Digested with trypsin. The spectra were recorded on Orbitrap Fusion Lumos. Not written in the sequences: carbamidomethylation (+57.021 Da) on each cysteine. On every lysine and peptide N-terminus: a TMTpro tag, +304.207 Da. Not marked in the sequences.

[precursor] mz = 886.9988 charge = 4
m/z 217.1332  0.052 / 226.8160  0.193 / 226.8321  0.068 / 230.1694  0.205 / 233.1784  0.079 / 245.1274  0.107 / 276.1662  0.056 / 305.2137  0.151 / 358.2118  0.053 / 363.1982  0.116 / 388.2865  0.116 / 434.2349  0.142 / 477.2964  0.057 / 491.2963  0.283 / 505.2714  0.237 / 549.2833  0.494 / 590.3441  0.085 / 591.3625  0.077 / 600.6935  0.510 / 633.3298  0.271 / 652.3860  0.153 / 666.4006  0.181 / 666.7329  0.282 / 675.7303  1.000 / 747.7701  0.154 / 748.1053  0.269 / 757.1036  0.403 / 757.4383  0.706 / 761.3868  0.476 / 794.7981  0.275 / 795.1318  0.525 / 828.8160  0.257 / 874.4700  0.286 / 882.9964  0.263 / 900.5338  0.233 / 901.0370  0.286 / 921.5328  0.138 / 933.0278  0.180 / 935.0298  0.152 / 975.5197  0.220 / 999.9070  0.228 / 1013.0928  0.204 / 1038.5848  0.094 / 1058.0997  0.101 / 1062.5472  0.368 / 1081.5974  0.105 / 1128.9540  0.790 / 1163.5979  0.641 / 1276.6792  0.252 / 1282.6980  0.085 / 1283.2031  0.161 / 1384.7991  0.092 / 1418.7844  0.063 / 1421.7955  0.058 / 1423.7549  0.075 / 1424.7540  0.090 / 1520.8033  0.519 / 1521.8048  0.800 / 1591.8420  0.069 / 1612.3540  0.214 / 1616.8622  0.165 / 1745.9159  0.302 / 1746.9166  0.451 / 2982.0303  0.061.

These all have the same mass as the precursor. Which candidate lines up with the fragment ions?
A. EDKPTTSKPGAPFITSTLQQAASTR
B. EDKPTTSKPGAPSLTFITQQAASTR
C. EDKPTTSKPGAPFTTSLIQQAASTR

A: EDKPTTSKPGAPFITSTLQQAASTR. b and y ions matched to peaks: 25 for A, 19 for B and 21 for C.

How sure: almost certain
Peak labels: int(PF-CO) at 217.13, int(PF) at 245.13, y2 at 276.17, tag ion at 305.21, int(PFI) at 358.21, y3 at 363.20, y4 at 434.23, b3++ at 491.30, y5 at 505.27, b2 at 549.28, b5++ at 590.34, b8+++ at 600.69, y6 at 633.33, b11+++ at 675.73, b13+++ at 757.10, b13+++ isotope at 757.44, y7 at 761.39, b14+++ at 794.80, b14+++ isotope at 795.13, y8 at 874.47, b8++ at 900.53, b8++ isotope at 901.04, y9 at 975.52, b11++ at 1013.09, y10 at 1062.55, y11 at 1163.60, y12 at 1276.68, y22++ at 1282.70, y22++ isotope at 1283.20, y13 at 1423.75, y13 isotope at 1424.75, y14 at 1520.80, y14 isotope at 1521.80, y15 at 1591.84, y17 at 1745.92, y17 isotope at 1746.92